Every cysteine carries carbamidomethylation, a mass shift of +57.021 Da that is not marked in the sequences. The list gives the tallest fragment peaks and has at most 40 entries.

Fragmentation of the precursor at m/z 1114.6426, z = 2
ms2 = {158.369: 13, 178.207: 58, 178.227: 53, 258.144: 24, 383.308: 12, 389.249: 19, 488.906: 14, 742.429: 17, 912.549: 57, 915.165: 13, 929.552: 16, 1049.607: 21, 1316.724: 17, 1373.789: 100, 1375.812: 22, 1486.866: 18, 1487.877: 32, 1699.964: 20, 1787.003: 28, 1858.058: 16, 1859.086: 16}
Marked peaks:
389.249  y2 +K[+114.0429]K
912.549  y7
1049.607  y8 +H
1373.789  y11 +PNI
1486.866  y12 +L
1699.964  y15 +GGV
1787.003  y16 +S
1858.058  y17 +A
258.144  b3 +GVT
1316.724  b14
1487.877  y12 M+1
Peptide call: GVTIASGGVLPNIHPELLAK[+114.0429]K (prob. 85%) or something unlisted (prob. 15%)
PTMs: a diglycine remnant of ubiquitin on K20 | Monoisotopic mass: 2227.2689 Da | Explained intensity: 60% | Bond coverage: 9 of 20 | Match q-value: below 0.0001 | Protein's organism: Homo sapiens | Residues whose order the peaks leave open: G1-T3, G7-V9, P11-I13, P15-A19, K20-K21

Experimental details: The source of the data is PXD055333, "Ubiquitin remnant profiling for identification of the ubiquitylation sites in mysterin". Sample organism: Homo sapiens. Sample conditions: strain: HEK293T; material: cells; genotype: mysterin ATPase mutant (K2426A/K2775A) overexpression; extract: K-ε-GG ubiquitin remnant peptide enrichment. The digesting enzyme was trypsin. Acquisition details: instrument Orbitrap Fusion Lumos, fragmentation HCD.